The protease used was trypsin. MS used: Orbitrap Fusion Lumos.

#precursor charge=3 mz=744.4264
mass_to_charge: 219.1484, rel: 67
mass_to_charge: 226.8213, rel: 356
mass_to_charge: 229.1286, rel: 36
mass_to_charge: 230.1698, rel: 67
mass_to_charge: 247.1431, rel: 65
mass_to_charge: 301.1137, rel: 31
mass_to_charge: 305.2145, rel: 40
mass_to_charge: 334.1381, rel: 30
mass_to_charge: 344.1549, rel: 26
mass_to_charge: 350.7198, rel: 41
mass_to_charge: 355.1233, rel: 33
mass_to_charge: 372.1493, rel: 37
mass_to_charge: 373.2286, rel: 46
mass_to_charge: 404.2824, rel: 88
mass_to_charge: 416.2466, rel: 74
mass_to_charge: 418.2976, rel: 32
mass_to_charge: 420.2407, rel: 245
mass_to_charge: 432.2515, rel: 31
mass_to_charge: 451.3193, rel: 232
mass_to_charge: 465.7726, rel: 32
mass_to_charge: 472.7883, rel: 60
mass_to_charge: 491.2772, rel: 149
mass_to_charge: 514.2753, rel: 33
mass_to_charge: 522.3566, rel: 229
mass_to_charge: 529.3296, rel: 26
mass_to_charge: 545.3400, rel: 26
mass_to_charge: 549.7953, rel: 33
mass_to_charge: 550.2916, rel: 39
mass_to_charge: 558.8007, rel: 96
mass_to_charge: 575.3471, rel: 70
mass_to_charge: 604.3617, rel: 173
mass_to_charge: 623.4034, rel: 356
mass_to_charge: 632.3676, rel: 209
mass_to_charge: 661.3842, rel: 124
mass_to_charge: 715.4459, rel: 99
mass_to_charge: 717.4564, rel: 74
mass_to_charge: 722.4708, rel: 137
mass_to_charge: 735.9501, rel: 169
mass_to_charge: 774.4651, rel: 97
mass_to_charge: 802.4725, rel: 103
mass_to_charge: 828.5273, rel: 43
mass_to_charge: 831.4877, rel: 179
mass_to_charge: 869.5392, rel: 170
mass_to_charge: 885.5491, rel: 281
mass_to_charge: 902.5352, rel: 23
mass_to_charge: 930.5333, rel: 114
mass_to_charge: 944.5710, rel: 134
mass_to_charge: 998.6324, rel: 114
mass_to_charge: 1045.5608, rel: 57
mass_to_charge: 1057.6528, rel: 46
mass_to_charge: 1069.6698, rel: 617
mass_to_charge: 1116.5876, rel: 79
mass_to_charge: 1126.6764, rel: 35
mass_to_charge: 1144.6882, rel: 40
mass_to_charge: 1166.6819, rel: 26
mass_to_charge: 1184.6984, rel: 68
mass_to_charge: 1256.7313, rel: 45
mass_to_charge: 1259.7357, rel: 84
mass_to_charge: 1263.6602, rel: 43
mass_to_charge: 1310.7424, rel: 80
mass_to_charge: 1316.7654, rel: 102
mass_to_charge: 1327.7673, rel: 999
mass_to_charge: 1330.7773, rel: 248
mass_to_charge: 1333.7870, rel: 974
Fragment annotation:
- 301.1137: int GQN(deam)
- 305.2145: intact tag
- 334.1381: int N(deam)AF
- 372.1493: int GQN(deam)A
- 404.2824: b1
- 451.3193: y1
- 522.3566: y2
- 575.3471: b3
- 623.4034: y3
- 632.3676: b4
- 722.4708: y4
- 802.4725: b6
- 869.5392: y5
- 902.5352: a7
- 930.5333: b7
- 1045.5608: b8
- 1116.5876: b9
- 1263.6602: b10
Proposed sequence: (tmtpro)-VGNGIGQN(deam)AFVFVTAK(tmtpro) 98%
Modified residues: a TMTpro tag on the N-terminus, deamidation on N8 and a TMTpro tag on K16
Theoretical neutral mass: 2230.2607 Da
Share of listed intensity explained: 24%
Protein match: Molybdopterin oxidoreductase, iron-sulfur binding subunit (hmoA, Q6MML9)
Precursor neutral mass: 2230.257 Da
Residues the ladder does not order: G2-N3, I5-G6